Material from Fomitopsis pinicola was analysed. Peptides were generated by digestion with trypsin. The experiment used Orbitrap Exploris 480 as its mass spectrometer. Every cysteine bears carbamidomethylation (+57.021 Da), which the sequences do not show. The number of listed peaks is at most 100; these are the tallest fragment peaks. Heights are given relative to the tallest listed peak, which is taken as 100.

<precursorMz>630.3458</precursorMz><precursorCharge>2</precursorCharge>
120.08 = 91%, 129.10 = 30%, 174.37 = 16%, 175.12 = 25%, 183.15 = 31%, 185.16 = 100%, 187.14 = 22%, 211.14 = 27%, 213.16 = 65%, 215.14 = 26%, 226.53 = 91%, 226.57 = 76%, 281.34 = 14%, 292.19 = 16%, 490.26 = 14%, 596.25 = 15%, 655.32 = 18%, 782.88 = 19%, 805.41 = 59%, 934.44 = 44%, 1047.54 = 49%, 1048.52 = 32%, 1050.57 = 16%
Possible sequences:
1. VLLESLDDVTR: 0.99
Chemical formula: C54H94N14O20
Theoretical neutral mass: 1258.6769 Da
Precursor mass error: +0.1 ppm
Intensity explained: 40%
Cleavages seen: 5 of 10
Order not shown by the fragments: V1-L2, S5-D7, D8-T10
Interpreted peaks:
175.12,y1
490.26,y4
805.41,y7
934.44,y8
1047.54,y9
213.16,b2
185.16,a2